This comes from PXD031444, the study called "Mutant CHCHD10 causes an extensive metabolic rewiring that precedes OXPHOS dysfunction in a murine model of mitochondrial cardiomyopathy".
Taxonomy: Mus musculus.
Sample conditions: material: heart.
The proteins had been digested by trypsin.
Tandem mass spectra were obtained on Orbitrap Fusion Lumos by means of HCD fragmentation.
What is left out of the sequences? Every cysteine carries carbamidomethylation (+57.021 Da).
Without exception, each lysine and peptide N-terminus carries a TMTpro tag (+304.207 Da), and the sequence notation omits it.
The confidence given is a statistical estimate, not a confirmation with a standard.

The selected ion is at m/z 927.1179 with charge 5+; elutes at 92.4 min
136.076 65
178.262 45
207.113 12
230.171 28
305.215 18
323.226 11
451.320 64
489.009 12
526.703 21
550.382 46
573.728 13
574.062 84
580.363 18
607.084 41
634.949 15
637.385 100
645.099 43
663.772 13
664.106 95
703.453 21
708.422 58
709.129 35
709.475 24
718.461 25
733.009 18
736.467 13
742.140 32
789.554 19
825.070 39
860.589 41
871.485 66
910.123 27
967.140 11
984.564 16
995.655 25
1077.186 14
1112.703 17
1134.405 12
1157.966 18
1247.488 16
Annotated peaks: 451.32 [y1 +K], 580.36 [y2 +E], 637.39 [y3 +G], 708.42 [y4 +A], 871.49 [y5 +Y], 984.56 [y6 +I], 634.95 [b3^2+ +VKK], 733.01 [b5^2+ +PV], 489.01 [b5^3+], 789.55 [b6^2+ +I], 526.70 [b6^3+], 825.07 [b7^2+ +A], 550.38 [b7^3+], 860.59 [b8^2+ +A], 574.06 [b8^3+], 910.12 [b9^2+ +V], 607.08 [b9^3+], 967.14 [b10^2+ +N], 645.10 [b10^3+], 995.66 [b11^2+ +G], 664.11 [b11^3+], 1077.19 [b12^2+ +Y], 718.46 [b12^3+], 1112.70 [b13^2+ +A], 742.14 [b13^3+], 136.08 [Imm-Y], 305.22 [intact tag]
Possible sequences:
  VKKPVIAAVNGYALGGGCELAMM[+15.9949]CDIIYAGEK (45%)
  VKKPVIAAVNGYALGGGCELAM[+15.9949]MCDIIYAGEK (40%)
Measured neutral mass: 4630.553 Da